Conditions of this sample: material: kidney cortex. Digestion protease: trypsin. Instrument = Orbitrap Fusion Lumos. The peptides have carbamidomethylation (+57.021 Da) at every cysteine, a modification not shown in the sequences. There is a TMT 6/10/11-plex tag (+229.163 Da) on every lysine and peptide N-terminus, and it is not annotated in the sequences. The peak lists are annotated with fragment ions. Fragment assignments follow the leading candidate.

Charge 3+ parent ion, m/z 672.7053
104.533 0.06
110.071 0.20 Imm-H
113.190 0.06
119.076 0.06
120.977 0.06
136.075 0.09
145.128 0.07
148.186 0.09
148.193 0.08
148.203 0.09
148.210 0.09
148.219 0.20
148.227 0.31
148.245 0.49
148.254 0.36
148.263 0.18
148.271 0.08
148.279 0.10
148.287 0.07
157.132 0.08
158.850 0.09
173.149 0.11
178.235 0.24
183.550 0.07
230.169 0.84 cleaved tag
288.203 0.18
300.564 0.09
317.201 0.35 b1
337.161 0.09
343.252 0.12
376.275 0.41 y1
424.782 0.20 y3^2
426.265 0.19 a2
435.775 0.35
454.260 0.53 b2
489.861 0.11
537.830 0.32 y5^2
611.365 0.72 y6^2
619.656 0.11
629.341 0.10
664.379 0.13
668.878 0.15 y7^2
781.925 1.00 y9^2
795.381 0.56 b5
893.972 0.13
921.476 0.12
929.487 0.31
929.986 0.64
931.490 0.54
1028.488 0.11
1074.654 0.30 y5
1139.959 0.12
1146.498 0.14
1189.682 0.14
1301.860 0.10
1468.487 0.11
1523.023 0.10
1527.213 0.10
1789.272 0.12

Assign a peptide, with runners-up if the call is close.
SHPEDFPEKDK
Confidence in the match: near certain

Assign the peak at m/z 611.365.
m/z 611.365 is assigned as y6^2, that is, the last 6 residues (FPEKDK), charge 2+.

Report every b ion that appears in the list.
b1, b2 and b5.